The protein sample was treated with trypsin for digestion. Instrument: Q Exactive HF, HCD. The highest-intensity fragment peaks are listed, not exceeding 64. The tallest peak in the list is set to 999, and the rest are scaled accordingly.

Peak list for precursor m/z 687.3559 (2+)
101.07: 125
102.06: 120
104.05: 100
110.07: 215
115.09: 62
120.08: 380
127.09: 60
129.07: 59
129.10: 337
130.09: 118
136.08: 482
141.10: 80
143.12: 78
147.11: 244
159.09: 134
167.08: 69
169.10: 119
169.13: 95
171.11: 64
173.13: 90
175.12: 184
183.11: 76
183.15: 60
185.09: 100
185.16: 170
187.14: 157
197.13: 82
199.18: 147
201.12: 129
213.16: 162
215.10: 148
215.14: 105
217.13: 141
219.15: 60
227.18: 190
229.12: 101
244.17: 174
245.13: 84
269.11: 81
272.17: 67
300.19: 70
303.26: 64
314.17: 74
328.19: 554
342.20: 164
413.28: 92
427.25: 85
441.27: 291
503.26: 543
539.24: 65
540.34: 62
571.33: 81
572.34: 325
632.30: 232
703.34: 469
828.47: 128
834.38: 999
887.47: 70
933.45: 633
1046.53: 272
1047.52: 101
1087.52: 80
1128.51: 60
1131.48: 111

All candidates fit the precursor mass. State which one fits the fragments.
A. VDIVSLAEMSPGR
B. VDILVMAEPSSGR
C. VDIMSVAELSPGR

Option B.

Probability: 0.99
Explained peaks: 102.06 immonium E | 104.05 immonium M | 167.08 int. PS-H2O | 175.12 y1 | 185.09 int. PS | 185.16 int. LV-CO | 199.18 int. IL-CO | 201.12 int. DI-CO | 213.16 int. LV | 215.10 b2 | 227.18 int. IL | 229.12 int. DI | 300.19 a3 | 328.19 b3 | 342.20 int. DIL | 413.28 a4 | 441.27 b4 | 503.26 y5 | 540.34 b5 | 632.30 y6 | 703.34 y7 | 834.38 y8 | 933.45 y9 | 1046.53 y10